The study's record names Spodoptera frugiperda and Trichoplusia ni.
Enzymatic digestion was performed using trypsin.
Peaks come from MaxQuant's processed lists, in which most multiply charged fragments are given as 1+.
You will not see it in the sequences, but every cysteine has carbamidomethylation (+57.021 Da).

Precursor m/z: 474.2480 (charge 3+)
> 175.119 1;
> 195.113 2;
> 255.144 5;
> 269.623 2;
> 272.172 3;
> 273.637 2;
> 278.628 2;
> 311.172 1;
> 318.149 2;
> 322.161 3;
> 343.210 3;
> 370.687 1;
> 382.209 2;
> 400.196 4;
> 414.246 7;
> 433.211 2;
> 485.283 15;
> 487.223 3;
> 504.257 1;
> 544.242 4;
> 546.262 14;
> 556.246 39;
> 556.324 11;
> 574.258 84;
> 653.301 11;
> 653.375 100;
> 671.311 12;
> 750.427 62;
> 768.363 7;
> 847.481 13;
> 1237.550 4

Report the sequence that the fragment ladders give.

At charge 3+, a precursor m/z of 474.2480 gives a neutral mass of 1419.722 Da.

y ions in order from the C-terminus, measured from water plus a proton (19.018):
y1 175.119: +156.101 = R
y2 272.172: +97.053 = P
y3 343.210: +71.038 = A
y4 414.246: +71.036 = A
y5 485.283: +71.037 = A
y6 556.324: +71.041 = A
y7 653.375: +97.051 = P
y8 750.427: +97.052 = P
y9 847.481: +97.054 = P
Remaining mass between the last y ion and MH+: 573.25 = a gap, not read here

The b ladder begins at 1.007 (a proton) and is read from the N-terminus:
b ion 400.196: +399.189 = a gap, not read here
b ion 487.223: +87.027 = S
b ion 574.258: +87.035 = S
b ion 671.311: +97.053 = P
b ion 768.363: +97.052 = P

Partial sequence: (399.189 Da)SSPPPAAAAPR.

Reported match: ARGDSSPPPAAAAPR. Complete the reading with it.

Gap 399.189 -> ARGD (399.187)
The whole peptide comes to 1419.722 Da, against 1419.722 measured.

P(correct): 0.99
Peak labels: 653.38 y7 | 574.26 b6 | 750.43 y8 | 556.25 b6-18 | 485.28 y5 | 546.26 a6 | 847.48 y9 | 671.31 b7 | 556.32 y6 | 653.30 b7-18 | 414.25 y4 | 768.36 b8 | 255.14 y2-17 | 400.20 b4 | 487.22 b5 | 343.21 y3 | 272.17 y2 | 195.11 internal PP | 278.63 b6-18^2 | 382.21 internal PAAAA | 433.21 b9^2 | 311.17 internal PAAA | 175.12 y1